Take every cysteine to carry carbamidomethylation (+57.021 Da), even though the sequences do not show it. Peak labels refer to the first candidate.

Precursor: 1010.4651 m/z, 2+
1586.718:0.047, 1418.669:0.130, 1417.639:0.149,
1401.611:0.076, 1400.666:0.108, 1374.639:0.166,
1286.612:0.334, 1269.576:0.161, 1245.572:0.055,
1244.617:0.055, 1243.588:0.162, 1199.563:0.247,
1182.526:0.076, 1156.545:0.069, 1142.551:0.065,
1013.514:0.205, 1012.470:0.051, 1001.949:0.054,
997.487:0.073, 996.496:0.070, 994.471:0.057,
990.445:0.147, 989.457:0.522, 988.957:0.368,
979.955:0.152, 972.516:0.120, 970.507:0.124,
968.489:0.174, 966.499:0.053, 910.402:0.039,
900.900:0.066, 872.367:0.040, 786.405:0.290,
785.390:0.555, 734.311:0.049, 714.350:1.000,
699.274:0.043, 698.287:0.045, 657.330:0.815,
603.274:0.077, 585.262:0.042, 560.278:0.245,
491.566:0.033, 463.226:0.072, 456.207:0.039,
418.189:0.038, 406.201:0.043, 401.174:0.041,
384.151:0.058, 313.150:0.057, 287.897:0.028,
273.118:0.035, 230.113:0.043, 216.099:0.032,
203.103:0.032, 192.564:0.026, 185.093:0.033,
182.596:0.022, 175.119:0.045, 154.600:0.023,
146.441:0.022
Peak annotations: 175.119 y1 +R, 406.201 y4 +GSS, 463.226 y5 +G, 560.278 y6 +P, 657.330 y7 +P, 714.350 y8 +G, 785.390 y9 +A, 1013.514 y11 +GK[+43.0058], 1142.551 y12 +E, 1199.563 y13 +G, 1286.612 y14 +S, 1417.639 y15 +M, 203.103 b2 +TT, 418.189 b4 +QS, 603.274 b6 +GQ, 734.311 b7 +M, 996.496 y11-NH3, 1269.576 y14-NH3, 900.900 y19-NH3²⁺, 185.093 b2-H2O, 313.150 b3-H2O, 401.174 b4-NH3, 585.262 b6-H2O, 1001.949 p-NH3²⁺, 216.099 internal QS, 230.113 internal TQ, 273.118 internal QSG
ID: TTQSGQMSGEGK[+43.0058]AGPPGGSSR (0.99)
Calculated monoisotopic mass: 2018.9076 Da
Error: +4.0 ppm
Explained intensity: 57%
Source protein: Cleavage and polyadenylation specificity factor subunit 6 (CPSF6, Q16630)
Protein positions: 174-194
Taxon: Homo sapiens
Stretches of unproven order: Q3-S4, G5-Q6, G11-K12, G18-S20

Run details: Species of origin: Homo sapiens. Sample details: strain: LoVo. Protease for the digest: trypsin. Frag. method: HCD.